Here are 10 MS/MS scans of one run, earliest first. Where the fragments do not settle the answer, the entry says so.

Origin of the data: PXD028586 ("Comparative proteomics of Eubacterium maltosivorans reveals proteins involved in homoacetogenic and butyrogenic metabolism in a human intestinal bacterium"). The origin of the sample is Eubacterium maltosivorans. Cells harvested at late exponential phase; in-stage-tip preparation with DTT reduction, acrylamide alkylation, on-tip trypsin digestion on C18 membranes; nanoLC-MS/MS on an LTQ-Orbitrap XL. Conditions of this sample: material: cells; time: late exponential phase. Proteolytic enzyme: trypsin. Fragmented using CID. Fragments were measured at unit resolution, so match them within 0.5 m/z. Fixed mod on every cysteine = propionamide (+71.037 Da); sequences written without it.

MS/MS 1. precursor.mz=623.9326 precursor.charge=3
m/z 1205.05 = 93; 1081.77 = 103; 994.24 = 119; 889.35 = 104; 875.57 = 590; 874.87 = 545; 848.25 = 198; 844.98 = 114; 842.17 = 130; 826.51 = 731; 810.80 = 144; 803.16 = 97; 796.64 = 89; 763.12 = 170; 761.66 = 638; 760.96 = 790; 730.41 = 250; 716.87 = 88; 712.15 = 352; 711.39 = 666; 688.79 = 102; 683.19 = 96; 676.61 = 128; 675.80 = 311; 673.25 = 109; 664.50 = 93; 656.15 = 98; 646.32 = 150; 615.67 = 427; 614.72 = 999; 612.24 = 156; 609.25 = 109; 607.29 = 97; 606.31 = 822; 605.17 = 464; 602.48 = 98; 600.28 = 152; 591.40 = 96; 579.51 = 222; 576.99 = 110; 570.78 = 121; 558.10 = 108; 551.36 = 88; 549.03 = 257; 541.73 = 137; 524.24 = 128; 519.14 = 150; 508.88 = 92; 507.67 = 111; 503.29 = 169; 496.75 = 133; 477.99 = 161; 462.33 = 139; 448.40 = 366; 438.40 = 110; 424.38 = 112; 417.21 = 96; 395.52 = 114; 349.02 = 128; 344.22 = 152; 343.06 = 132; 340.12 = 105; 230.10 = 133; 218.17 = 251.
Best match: CCVAGCEDAKVDEDAK as its M+1 isotope
P(correct): 99%
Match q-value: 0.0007 | Protein: Pyruvate, phosphate dikinase (CPZ25_001755, A0A4V1GLK3) | Position in protein: 465-480 | Order not shown by the fragments: G5-D8, A9-D12, E13-D14, A15-K16
Annotated peaks: y14²⁺ 760.96; b14²⁺ 826.51; y13²⁺ 711.39; y8 875.57; b3 448.40; y12²⁺ 675.80; y2 218.17; y15²⁺ 848.25; b4 519.14; y4 462.33; b2 349.02; b8 994.24; y8²⁺ 438.40

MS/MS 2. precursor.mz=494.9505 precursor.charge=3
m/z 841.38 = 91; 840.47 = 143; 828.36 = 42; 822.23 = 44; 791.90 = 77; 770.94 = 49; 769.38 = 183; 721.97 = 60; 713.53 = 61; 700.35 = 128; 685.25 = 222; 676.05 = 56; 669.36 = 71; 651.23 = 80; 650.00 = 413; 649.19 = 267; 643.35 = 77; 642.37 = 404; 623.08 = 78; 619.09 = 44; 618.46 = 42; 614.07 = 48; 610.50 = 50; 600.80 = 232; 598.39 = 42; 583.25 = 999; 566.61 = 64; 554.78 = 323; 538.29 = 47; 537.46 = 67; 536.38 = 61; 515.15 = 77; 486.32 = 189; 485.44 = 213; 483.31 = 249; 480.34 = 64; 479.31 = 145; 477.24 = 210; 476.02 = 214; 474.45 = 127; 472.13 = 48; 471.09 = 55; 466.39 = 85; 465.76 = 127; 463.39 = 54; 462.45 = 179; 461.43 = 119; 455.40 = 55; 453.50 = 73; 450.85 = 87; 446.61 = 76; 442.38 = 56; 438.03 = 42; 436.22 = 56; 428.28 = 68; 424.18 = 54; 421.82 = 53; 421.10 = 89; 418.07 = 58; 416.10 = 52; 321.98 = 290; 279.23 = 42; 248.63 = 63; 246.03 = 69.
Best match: IAGAKAEAGAPLADVK as its M+1 isotope
P(correct): 99%
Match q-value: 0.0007 | Protein: phosphoenolpyruvate--glycerone phosphotransferase (CPZ25_007840, A0A4P9C8Z4) | Position in protein: 159-174 | Order not shown by the fragments: G3-G9, P11-D14, V15-K16
Annotated peaks: y6 642.37; y6²⁺ 321.98; y14²⁺ 649.19; y15²⁺ 685.25; b9 769.38; b10 840.47; b10²⁺ or y9²⁺ 421.10; y6 iso1 643.35; y2 246.03; y7 713.53

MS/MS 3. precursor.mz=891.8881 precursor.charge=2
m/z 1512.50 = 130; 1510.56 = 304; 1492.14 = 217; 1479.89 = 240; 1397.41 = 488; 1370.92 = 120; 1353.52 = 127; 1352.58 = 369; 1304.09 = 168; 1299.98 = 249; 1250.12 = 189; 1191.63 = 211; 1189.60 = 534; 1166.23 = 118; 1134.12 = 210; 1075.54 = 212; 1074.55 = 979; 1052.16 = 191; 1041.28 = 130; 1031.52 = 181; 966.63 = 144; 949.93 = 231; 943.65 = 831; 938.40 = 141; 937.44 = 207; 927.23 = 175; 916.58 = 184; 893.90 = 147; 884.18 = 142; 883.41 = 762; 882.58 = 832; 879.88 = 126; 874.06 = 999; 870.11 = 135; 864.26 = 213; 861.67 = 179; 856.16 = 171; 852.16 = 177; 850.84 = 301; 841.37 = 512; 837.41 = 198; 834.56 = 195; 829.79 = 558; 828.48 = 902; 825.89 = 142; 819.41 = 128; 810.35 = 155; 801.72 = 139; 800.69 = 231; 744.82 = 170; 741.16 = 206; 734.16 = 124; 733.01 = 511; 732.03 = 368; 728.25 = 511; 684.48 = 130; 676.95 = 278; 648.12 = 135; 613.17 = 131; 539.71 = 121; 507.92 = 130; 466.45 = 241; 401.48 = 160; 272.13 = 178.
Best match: DSVQYDMDGSAFGHPR as its M+1 isotope
P(correct): 98%
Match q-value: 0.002 | Protein: adenosylhomocysteine nucleosidase (CPZ25_010860, A0A4V1GM25) | Position in protein: 93-108 | Order not shown by the fragments: D1-V3, G9-S10, G13-H14, P15-R16
Annotated peaks: y10 1074.55; y8 828.48; precursor-H2O²⁺ 882.58; y9 943.65; y11 1189.60; y12 1352.58; b14 1510.56; y12²⁺ 676.95; y4 466.45; y10 iso1 1075.54; b8-NH3 937.44; y13²⁺ 741.16; y2 272.13; b8-NH3 iso1 938.40; y5 613.17; y6 684.48; y12 iso1 1353.52

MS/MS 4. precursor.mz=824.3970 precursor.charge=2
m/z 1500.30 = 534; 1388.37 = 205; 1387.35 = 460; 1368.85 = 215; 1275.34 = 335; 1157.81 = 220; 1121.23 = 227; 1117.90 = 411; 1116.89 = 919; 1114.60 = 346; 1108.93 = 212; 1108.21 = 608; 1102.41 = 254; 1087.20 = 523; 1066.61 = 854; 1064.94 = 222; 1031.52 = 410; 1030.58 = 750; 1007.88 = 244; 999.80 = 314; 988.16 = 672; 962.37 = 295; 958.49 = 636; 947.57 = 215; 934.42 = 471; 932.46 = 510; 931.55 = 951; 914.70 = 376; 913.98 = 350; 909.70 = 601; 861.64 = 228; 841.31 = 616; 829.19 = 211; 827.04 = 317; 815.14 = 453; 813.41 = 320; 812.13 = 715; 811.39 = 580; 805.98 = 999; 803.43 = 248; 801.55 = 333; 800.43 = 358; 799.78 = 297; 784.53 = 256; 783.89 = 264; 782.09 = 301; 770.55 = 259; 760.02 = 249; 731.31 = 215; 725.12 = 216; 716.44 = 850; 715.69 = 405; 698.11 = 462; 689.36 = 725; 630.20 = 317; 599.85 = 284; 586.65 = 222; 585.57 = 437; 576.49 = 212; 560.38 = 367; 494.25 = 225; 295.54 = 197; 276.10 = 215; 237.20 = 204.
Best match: EIECAVLEENGEIK as its M+1 isotope
P(correct): 90%
Not ruled out: EIECAVLEEN(deam)GEIK (10%)
Either deamidation, or the instrument picked a heavier isotope.
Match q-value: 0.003 | Protein: D-alanine--D-alanine ligase (ddl, A0A4P9CAF5) | Position in protein: 378-391 | Order not shown by the fragments: E1-A5, N10-K14
Annotated peaks for the leading candidate: y8 931.55; b6 716.44; y9 1030.58; y6 689.36; b8 958.49; b7-H2O 811.39; y8 iso1 932.46; precursor-H2O²⁺ 815.14; y9 iso1 1031.52; y5 560.38; b7 829.19

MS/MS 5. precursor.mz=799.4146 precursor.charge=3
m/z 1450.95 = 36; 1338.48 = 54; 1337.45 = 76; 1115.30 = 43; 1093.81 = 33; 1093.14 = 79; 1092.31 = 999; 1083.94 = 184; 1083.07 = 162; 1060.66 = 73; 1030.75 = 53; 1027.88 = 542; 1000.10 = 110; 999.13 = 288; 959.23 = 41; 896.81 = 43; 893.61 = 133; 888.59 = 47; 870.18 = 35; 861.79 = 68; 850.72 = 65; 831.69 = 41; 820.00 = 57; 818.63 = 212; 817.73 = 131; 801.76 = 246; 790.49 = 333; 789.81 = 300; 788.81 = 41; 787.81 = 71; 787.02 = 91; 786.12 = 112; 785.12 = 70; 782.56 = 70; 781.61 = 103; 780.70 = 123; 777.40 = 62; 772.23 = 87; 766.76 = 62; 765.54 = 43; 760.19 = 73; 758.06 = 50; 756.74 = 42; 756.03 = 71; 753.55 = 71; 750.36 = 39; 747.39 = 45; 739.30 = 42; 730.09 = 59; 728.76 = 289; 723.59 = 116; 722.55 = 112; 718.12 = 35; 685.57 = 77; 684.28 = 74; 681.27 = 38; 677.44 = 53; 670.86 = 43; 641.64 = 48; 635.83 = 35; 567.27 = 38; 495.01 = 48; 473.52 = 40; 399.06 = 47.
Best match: IVEGPNPLM(ox)AELGAGGPATDVDKK as its M+1 isotope
P(correct): 65%
Annotated peaks: y22²⁺ 1092.31; y21²⁺ 1027.88; y22³⁺ 728.76; y20²⁺ 999.13; y22-H2O²⁺ 1083.07; y18²⁺ 893.61; y22-H2O³⁺ 722.55

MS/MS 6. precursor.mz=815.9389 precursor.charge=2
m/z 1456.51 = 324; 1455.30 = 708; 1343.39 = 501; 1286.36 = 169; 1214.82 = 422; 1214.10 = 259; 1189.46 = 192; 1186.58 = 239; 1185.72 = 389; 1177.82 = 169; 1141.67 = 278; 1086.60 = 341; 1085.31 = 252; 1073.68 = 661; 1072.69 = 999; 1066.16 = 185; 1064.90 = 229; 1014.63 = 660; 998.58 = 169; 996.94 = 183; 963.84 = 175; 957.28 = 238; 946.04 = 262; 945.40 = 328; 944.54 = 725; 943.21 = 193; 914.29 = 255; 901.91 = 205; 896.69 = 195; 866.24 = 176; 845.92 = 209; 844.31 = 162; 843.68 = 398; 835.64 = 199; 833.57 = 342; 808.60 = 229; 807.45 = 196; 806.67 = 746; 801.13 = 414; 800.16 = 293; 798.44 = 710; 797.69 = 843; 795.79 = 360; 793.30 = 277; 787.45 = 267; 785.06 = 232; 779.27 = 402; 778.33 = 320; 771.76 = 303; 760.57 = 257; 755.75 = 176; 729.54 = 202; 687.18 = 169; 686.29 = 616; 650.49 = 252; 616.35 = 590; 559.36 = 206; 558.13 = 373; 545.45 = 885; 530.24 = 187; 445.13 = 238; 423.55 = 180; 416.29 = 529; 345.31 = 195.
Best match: IAEMLQTNLAEAGIR as its M+1 isotope
P(correct): 99%
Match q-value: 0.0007 | Protein: ABC transporter substrate-binding protein (CPZ25_014725, A0A4P9CAC2) | Position in protein: 397-411 | Order not shown by the fragments: I1-M4, G13-R15
Annotated peaks: y10 1072.69; y5 545.45; precursor-H2O²⁺ 806.67; y9 944.54; y10 iso1 1073.68; b9 1014.63; b6 686.29; y6 616.35; y4 416.29; b11 1214.82; y8 843.68; y11 1185.72; b5 558.13; y9 iso1 945.40; b7 787.45; y11 iso1 1186.58; b4 445.13; y7 729.54; y3 345.31; a5 530.24; b6 iso1 687.18

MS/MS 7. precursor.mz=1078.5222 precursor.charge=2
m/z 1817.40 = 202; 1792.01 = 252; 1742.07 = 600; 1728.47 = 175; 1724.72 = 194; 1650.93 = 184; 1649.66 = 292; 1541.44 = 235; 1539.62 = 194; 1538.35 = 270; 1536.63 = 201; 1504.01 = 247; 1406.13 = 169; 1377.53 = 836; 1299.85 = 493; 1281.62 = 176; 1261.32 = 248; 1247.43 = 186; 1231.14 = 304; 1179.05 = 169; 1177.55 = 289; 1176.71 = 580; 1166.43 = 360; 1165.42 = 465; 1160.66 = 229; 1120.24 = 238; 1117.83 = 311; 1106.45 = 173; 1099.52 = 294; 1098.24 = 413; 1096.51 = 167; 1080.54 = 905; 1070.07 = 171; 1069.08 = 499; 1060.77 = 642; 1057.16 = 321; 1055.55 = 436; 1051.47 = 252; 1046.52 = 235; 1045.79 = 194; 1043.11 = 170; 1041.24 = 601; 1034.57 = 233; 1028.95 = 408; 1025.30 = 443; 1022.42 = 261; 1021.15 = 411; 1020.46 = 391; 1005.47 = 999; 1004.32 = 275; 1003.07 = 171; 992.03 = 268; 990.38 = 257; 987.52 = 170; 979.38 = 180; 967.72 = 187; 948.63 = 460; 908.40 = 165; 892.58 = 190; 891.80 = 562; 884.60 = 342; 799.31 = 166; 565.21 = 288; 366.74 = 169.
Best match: DKGITTYEAADHYAMDIIK as its M+1 isotope
P(correct): 99%
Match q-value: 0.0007 | Protein: Glu/Leu/Phe/Val dehydrogenase (CPZ25_019405, A0A4P9CF56) | Position in protein: 325-343 | Order not shown by the fragments: K2-I4, Y7-E8, A10-D11, H12-A14, M15-I17, I18-K19
Annotated peaks: y15 1742.07; y10 1176.71; precursor-H2O²⁺ 1069.08; b11 1165.42; b17²⁺ 948.63; y18²⁺ 1020.46; b11 iso1 1166.43; y10 iso1 1177.55; y8 990.38; b14 1536.63; y13 1539.62; b15-NH3 1650.93; b9 979.38; b8 908.40

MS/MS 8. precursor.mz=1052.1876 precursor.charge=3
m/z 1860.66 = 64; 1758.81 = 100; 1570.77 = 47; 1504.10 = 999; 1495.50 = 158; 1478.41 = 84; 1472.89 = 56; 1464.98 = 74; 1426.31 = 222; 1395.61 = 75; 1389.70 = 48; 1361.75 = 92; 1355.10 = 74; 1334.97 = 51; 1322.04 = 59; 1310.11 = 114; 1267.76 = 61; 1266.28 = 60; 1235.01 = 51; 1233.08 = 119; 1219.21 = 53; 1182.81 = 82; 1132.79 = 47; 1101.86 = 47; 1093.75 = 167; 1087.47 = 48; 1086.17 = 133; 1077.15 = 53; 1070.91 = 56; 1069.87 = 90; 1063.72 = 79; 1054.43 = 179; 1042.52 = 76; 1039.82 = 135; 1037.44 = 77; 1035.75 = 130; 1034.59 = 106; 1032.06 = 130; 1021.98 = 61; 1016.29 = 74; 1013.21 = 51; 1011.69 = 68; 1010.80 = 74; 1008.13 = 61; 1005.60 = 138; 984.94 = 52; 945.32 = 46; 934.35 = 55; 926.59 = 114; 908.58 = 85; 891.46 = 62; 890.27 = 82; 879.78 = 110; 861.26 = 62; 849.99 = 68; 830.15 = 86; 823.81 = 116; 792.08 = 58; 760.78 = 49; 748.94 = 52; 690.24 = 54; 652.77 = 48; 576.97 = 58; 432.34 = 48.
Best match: LIIGGNPVTKEACEYVGADDFTTNAAEGVK as its M+1 isotope
P(correct): 90%
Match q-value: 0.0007 | Protein: Cobalamin-binding protein (CPZ25_011080, A0A4P9CD54) | Position in protein: 174-203 | Order not shown by the fragments: L1-E14, Y15-V16, T22-A26, G28-V29
Annotated peaks: b29²⁺ 1504.10; b27²⁺ 1426.31; b29-H2O²⁺ 1495.50; b16²⁺ 879.78; b16 1758.81; b26²⁺ 1361.75; b17²⁺ 908.58; y9 890.27; y10 1037.44; y14 1395.61; y12 1267.76; y11²⁺ 576.97; b14²⁺ 748.94; y4 432.34; b21²⁺ 1132.79

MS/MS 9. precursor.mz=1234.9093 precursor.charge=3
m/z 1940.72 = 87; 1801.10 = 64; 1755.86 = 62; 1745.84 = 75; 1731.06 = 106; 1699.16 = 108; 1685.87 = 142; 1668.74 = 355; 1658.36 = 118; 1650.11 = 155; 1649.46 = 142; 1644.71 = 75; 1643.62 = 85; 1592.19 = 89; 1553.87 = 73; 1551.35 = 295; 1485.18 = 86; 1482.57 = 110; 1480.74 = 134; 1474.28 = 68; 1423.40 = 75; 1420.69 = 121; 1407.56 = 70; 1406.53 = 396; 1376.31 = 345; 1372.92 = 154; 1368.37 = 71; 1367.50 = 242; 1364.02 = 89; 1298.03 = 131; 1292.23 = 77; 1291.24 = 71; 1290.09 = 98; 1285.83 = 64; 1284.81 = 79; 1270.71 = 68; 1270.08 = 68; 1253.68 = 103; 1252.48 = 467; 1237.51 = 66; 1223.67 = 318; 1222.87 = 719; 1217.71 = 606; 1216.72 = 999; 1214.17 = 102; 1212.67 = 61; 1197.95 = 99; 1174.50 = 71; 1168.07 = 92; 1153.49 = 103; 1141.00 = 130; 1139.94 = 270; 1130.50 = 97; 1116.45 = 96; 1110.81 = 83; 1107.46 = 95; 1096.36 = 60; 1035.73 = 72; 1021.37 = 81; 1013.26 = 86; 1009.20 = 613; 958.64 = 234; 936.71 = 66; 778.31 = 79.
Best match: QLNACHNVTQQDFDSGKTYLDYMNENVDVLR as its M+1 isotope
P(correct): 85%
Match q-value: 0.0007 | Protein: Zinc ABC transporter substrate-binding protein (CPZ25_015310, A0A4P9CAK8) | Position in protein: 294-324 | Order not shown by the fragments: Q1-L2, A4-H6, N7-V8, T9-Q11, F13-D14, S15-T18, Y22-M23, N24-D28, V29-R31
Annotated peaks: b21-H2O²⁺ 1216.72; y17²⁺ 1009.20; y10 1252.48; b14-NH3 1668.74; y23²⁺ 1376.31; b26²⁺ or y26²⁺ 1551.35; y19²⁺ 1139.94; y11 or y23-H2O²⁺ 1367.50; y8 958.64; b23²⁺ 1372.92; b14 1685.87; b28-H2O²⁺ 1649.46; y12 1480.74; b22-H2O²⁺ 1298.03; b24-H2O²⁺ 1420.69; b28²⁺ 1658.36; y25²⁺ 1482.57; y29²⁺ 1731.06; y10 iso1 1253.68; y20²⁺ 1197.95; y28³⁺ 1116.45; b20²⁺ 1168.07; b27-NH3²⁺ or b27-H2O²⁺ 1592.19; b23-H2O²⁺ or b23-NH3²⁺ 1364.02; b25-H2O²⁺ 1485.18; y13 1643.62; y13 iso1 1644.71

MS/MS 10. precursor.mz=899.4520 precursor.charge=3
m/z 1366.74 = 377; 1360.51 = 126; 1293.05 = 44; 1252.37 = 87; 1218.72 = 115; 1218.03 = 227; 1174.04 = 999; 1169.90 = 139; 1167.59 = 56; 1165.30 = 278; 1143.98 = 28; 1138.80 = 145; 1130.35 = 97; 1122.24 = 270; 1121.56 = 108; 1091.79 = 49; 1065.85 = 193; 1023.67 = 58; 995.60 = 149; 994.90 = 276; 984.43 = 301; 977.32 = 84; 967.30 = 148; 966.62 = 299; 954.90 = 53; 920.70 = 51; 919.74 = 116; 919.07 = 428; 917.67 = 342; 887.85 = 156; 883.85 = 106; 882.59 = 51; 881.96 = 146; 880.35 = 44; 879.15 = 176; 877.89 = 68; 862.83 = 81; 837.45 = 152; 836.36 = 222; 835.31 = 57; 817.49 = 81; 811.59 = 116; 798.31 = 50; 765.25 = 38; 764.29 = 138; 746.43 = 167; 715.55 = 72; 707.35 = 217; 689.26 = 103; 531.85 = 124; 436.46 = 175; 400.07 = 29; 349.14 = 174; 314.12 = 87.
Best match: GM(ox)ASPENFKLLEDLADALGGTISSSR as its M+1 isotope
P(correct): 85%
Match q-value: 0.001 | Protein: Electron transfer flavoprotein subunit alpha/FixB family protein (CPZ25_015220, A0A4P9CCM2) | Position in protein: 223-248 | Order not shown by the fragments: G1-S4, P5-L18, T21-I22, S25-R26
Annotated peaks: b23²⁺ 1174.04; b18²⁺ 966.62; b23-H2O²⁺ 1165.30; b19²⁺ 994.90; b24²⁺ 1218.03; y7 707.35; y3 349.14; y15²⁺ or y8-H2O 746.43; y8 764.29; b22-H2O²⁺ 1121.56; y7-H2O 689.26; b22²⁺ 1130.35; b25-H2O²⁺ 1252.37; b20²⁺ 1023.67; y22²⁺ 1167.59; y8 iso1 765.25